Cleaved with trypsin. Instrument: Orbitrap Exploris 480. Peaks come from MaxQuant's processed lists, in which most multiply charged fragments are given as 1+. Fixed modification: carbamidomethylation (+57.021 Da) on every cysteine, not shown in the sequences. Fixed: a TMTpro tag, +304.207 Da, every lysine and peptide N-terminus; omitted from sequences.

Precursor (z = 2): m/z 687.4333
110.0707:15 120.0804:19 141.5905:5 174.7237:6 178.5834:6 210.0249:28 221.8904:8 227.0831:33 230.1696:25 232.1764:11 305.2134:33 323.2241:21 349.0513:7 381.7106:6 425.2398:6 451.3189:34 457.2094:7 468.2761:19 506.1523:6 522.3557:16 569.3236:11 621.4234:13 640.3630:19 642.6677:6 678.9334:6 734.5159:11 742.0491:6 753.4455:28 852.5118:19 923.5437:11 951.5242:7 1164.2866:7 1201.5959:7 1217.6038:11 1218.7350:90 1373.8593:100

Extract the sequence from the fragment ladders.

Charge 2+ and m/z 687.4333 put the neutral mass of the precursor at 1372.852 Da.

Series: y; read from: C-terminus; start: water plus a proton (19.018):
y1 451.3189: +432.3011 = K(+304.21)
y2 522.3557: +71.0368 = A
y3 621.4234: +99.0677 = V
The gap from the last y ion to the whole peptide (MH+) is 752.44, which corresponds to a gap (residues unknown)

b ions read from the N-terminal end; the starting point is a proton (1.007):
b1 468.2761: +467.2688 = Y with the terminal +304.21
b2 569.3236: +101.0475 = T
b3 640.3630: +71.0394 = A
b4 753.4455: +113.0825 = L/I
b5 852.5118: +99.0663 = V
b6 923.5437: +71.0319 = A
Subtracting water and the last b ion from MH+: 432.31 = K(+304.21)

YTALVAK is the matched peptide, and its calculated mass is 1372.858 Da. Caveat: nothing in these steps tells L from I.

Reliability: 0.99
Peak assignments: 305.2134 intact tag, 451.3189 y(1)+, 468.2761 b(1)+, 522.3557 y(2)+, 569.3236 b(2)+, 621.4234 y(3)+, 640.3630 b(3)+, 753.4455 b(4)+, 852.5118 b(5)+, 923.5437 b(6)+, 1373.8593 p+